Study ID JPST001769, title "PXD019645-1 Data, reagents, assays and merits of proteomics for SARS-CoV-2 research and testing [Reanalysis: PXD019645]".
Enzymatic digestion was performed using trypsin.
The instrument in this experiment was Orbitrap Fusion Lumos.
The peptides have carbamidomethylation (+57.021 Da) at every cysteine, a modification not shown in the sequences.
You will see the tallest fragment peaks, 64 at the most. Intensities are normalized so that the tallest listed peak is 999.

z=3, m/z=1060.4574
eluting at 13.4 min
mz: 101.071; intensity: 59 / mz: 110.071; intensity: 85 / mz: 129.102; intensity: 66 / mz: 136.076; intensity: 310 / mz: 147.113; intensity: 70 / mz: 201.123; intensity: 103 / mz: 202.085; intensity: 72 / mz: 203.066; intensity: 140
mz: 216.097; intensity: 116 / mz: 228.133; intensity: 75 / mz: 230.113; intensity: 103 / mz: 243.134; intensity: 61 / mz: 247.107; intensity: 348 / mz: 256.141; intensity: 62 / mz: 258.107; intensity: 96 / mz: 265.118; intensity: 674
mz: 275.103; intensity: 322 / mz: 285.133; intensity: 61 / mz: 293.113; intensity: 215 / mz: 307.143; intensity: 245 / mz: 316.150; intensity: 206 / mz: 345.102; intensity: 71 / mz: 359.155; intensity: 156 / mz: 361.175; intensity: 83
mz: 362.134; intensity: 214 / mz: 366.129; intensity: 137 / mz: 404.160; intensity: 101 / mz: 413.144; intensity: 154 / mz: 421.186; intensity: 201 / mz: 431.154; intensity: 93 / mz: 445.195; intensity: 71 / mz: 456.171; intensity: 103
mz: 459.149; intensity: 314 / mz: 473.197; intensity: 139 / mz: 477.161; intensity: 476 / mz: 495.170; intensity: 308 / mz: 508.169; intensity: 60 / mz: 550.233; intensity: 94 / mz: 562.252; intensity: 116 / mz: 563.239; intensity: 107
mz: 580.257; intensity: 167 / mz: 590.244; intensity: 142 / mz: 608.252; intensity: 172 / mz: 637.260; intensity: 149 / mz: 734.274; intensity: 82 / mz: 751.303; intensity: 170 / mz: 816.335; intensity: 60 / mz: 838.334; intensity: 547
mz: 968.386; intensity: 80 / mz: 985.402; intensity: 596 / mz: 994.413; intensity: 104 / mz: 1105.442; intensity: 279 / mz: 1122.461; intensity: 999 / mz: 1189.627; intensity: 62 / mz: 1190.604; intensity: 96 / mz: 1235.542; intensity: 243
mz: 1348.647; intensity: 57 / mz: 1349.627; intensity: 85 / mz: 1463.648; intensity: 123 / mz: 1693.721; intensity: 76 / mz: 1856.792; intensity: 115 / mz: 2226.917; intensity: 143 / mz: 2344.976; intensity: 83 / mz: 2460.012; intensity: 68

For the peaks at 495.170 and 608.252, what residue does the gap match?
Delta = 113.082; match: leucine or isoleucine (L/I) (residue mass 113.084).

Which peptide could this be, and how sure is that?
EYSDIINTQEMYNDDLIHFSNSENCK (99%)

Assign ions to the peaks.
imm(Q) 101.07 | imm(H) 110.07 | y1-H2O+ 129.10 | imm(Y) 136.08 | y1+ 147.11 | internal SD 203.07 | internal NT 216.10 | internal IN 228.13 | internal TQ 230.11 | internal QE 258.11 | a2+ 265.12 | b2-H2O+ 275.10 | internal HF 285.13 | b2+ 293.11 | y2+ 307.14 | internal SDI 316.15 | internal NDD 345.10 | internal TQE 359.16 | b3-H2O+ 362.13 | internal YSD 366.13 | y3-NH3+ 404.16 | y3+ 421.19 | internal NTQE 473.20 | b4-H2O+ 477.16 | b4+ 495.17 | internal YNDD 508.17 | y4+ 550.23 | a5+ 580.26 | b5-H2O+ 590.24 | b5+ 608.25 | y5+ 637.26 | y6-NH3+ 734.27 | y6+ 751.30 | y7+ 838.33 | y8+ 985.40 | y9-NH3+ 1105.44 | y9+ 1122.46 | y10+ 1235.54 | y12+ 1463.65 | y18-NH3+ 2226.92 | y19+ 2344.98

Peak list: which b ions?
b2, b4 and b5.

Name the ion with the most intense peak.
m/z 1122.461 represents y9+, namely the last 9 residues (HFSNSENCK), charge 1+.

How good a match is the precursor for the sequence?
Calculated m/z 1060.4571 implies an error of +0.3 ppm.

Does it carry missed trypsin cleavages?
None.